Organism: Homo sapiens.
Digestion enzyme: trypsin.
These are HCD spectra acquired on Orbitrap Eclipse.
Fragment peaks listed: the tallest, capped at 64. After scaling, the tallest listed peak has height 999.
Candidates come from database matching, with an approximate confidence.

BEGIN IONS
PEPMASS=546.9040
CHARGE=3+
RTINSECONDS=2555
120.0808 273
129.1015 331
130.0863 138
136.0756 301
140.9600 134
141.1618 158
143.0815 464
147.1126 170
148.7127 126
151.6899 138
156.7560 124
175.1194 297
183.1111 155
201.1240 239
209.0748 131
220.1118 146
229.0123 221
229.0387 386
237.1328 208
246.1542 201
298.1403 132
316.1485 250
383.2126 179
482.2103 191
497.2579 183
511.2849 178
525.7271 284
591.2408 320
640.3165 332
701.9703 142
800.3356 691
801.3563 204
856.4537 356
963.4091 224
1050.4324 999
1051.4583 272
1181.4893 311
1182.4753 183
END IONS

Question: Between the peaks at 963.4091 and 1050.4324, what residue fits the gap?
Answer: Spacing 87.0233 -> serine (S), residue mass 87.0320.

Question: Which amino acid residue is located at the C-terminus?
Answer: Arginine, written R.

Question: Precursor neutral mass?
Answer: Applying (m/z − 1.00728) × 3 yields 1637.690 Da.

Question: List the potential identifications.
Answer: AASDLMSYC(+57.02)EQHAR (confidence 99%)

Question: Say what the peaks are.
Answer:
m/z 175.1194: y1
m/z 246.1542: y2
m/z 383.2126: y3
m/z 640.3165: y5
m/z 800.3356: y6
m/z 963.4091: y7
m/z 482.2103: y7 2+
m/z 1050.4324: y8
m/z 525.7271: y8 2+
m/z 1181.4893: y9
m/z 591.2408: y9 2+
m/z 143.0815: b2
m/z 298.1403: internal-SDL-H2O
m/z 316.1485: internal-SDL
m/z 136.0756: Y immonium

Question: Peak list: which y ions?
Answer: y1, y2, y3, y5, y6, y7, y8 and y9.

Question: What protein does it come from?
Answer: Guanine nucleotide-binding protein G(I)/G(S)/G(O) subunit gamma-7 (GNG7, O60262), residues 31 to 44.

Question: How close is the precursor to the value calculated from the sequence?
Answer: Calculated m/z 546.9048 implies an error of -1.5 ppm.